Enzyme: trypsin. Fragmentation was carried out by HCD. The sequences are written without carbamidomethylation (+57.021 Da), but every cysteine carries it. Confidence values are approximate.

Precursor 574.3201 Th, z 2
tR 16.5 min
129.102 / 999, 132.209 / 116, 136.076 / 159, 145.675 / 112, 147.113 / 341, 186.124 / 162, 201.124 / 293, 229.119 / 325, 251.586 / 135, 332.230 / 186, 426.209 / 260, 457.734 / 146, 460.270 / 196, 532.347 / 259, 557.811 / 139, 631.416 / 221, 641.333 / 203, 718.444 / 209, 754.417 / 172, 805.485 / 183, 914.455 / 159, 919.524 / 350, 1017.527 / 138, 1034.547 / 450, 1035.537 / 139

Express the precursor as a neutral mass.
A neutral mass of 1146.626 Da follows from (m/z − 1.00728) × 2.

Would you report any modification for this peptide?
No, none.

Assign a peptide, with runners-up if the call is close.
IDNSSVSIGKK
Probability correct: 99%

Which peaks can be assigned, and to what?
129.102 is y1-H2O, 1034.547 is y10, 919.524 is y9, 147.113 is y1, 229.119 is b2, 201.124 is a2, 532.347 is y5, 631.416 is y6, 718.444 is y7, 460.270 is y9++, 332.230 is y3, 805.485 is y8, 186.124 is internal GK, 1017.527 is y10-NH3

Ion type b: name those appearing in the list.
b2.

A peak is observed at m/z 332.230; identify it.
That peak, m/z 332.230, is y3: the last 3 residues (GKK), charge 1+.